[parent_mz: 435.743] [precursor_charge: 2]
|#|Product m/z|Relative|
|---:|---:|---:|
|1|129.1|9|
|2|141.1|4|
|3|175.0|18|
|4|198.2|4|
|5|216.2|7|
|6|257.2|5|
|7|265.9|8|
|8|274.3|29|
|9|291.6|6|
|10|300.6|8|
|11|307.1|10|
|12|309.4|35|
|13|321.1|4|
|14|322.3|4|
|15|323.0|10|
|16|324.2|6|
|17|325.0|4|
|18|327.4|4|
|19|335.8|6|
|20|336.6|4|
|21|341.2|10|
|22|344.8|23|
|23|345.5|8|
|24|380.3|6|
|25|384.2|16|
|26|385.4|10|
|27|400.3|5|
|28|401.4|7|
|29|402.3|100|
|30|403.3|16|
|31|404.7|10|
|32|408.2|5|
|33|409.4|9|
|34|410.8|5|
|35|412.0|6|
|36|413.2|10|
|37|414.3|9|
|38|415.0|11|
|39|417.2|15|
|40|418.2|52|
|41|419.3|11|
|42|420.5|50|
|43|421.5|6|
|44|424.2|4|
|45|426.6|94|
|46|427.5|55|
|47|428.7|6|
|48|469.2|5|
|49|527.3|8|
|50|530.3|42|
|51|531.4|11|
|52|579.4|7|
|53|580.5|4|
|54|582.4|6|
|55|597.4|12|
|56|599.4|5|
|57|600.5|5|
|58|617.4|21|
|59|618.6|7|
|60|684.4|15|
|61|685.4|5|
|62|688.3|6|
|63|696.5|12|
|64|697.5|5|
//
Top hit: [Gln->pyro-Glu]-QAASKQVR
Probability correct: 99%
Other possibilities: none
Cleavages seen: 6 of 7
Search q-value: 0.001
Protein match: Myosin-9 (Myh9, Q8VDD5)
Location: 1831-1838
Species: Mus musculus
Observed mass: 869.471 Da
Residues the ladder does not order: Q1-A2
Matched peaks:
  175.0 y1
  274.3 y2
  309.4 y5^2+
  341.2 b4
  344.8 y6^2+
  402.3 y3
  403.3 y3 13C
  426.6 parent-H2O^2+
  469.2 b5
  530.3 y4
  531.4 y4 13C
  579.4 b6-H2O
  597.4 b6
  599.4 y5-H2O
  600.5 y5-NH3
  617.4 y5
  618.6 y5 13C
  688.3 y6
  696.5 b7
  697.5 b7 13C

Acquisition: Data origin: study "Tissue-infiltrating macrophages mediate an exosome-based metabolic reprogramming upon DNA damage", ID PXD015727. Sample from Mus musculus. Sample conditions: run type: fraction series; material: bone marrow-derived macrophage conditioned medium; medium: serum-free medium; time: 24 hours culture; extract: SDS-PAGE gel slices, in-gel trypsin digest. The protein sample was treated with trypsin for digestion. The instrument was LTQ Orbitrap. Fragment masses are of low resolution, good to about 0.5 m/z.